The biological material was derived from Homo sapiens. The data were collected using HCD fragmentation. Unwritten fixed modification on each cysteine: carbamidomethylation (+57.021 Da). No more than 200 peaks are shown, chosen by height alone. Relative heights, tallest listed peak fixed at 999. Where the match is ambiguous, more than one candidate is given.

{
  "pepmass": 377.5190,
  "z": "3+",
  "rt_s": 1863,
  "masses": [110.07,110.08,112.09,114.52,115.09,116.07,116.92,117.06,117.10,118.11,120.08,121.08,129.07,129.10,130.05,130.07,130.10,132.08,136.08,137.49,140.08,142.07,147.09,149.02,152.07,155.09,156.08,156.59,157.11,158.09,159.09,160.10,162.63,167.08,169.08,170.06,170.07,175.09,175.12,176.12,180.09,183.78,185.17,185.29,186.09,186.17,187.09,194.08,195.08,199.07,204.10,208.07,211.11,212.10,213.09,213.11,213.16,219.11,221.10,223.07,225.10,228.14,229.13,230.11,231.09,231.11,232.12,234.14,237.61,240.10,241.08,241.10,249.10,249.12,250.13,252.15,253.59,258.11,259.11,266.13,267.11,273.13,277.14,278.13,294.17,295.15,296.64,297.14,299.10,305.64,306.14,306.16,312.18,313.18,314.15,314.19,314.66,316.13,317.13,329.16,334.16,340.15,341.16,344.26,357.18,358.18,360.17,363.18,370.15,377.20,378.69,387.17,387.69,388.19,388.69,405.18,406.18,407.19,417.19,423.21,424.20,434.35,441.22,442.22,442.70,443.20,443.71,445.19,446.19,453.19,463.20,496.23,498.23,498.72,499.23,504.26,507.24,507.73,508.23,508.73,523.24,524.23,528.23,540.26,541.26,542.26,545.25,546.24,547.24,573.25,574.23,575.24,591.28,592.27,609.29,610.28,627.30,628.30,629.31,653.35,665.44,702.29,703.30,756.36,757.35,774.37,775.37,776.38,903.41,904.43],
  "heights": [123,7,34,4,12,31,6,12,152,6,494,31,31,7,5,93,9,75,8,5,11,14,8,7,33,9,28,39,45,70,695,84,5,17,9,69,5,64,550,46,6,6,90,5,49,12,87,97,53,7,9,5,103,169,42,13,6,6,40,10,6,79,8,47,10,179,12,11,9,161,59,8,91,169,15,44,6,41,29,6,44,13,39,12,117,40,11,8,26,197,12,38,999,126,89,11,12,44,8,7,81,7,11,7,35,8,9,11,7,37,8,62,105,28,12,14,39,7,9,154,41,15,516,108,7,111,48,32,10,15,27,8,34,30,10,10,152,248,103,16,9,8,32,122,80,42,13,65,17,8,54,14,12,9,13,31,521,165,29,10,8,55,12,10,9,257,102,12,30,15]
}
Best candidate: VQEFWEHR (almost certain, 99%)
Molecular formula: C52H71N15O14
Theoretical neutral mass: 1129.5305 Da
Intensity explained: 71%
Species: Homo sapiens
Neutral mass: 1129.535 Da
Stretches of unproven order: V1-Q2
Ions assigned: immonium H (110.07); immonium R-NH3 (112.09); immonium F (120.08); immonium F isotope (121.08); y2++ (156.59); y1-H2O (157.11); y1-NH3 (158.09); immonium W (159.09); immonium W isotope (160.10); y1 (175.12); y1 isotope (176.12); b2-NH3 (211.11); b2 (228.14); QE-CO internal (230.11); QE-H2O internal (240.10); QE-H2O internal isotope (241.10); EH-H2O internal (249.10); QE internal (258.11); EH internal (267.11); y2-H2O (294.17); y2-NH3 (295.15); y4-NH3++ (305.64); y4-NH3++ isotope (306.14); FW-CO internal (306.16); y2 (312.18); y2 isotope (313.18); y4++ (314.15); y2 2nd isotope (314.19); y4++ isotope (314.66); WE internal (316.13); WE internal isotope (317.13); FW internal (334.16); b3-NH3 (340.15); b3 (357.18); b3 isotope (358.18); QEF-H2O internal (387.17); y5++ (387.69); y5++ isotope (388.19); y5++ 2nd isotope (388.69); QEF internal (405.18); y3-H2O (423.21); y3-NH3 (424.20); y3 (441.22); y3 isotope (442.22); y6-H2O++ (443.20); y6-H2O++ isotope (443.71); WEH internal (453.19); y7-H2O++ (507.24); y7-NH3++ (507.73); y7-NH3++ isotope (508.23); y4-H2O (609.29); y4-NH3 (610.28); y4 (627.30); y4 isotope (628.30); y4 2nd isotope (629.31); y5-H2O (756.36); y5 (774.37); y5 isotope (775.37); y5 2nd isotope (776.38); y6 (903.41)